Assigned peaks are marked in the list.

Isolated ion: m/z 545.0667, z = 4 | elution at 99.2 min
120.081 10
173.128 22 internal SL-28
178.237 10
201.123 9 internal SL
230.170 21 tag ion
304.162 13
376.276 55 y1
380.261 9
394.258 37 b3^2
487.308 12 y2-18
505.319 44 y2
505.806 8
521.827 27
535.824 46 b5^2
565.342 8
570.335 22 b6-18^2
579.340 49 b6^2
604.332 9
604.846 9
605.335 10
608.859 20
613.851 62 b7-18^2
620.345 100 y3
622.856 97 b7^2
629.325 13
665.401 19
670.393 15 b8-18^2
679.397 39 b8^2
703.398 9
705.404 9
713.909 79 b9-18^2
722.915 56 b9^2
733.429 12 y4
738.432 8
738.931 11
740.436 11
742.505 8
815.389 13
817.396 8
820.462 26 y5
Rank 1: (tmt)-EK(tmt)APWSSLSIDEK(tmt) (confident)
Molecular formula: C90[13C]12H164N19[15N]3O29; Calculated mass: 2176.2348 Da; Error: +1.3 ppm; Bond coverage: 9 of 12; Stretches of unproven order: E1-A3, P4-W5

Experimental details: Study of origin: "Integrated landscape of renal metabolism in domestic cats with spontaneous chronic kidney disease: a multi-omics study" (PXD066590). The origin of the sample is Felis catus. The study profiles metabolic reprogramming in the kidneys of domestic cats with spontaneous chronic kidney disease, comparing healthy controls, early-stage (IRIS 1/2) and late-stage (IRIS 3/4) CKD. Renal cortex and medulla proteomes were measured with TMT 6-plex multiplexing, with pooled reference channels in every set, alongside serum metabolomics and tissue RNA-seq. Sample conditions: material: kidney medulla. The peptides result from digestion with trypsin. Measured on Orbitrap Fusion Lumos.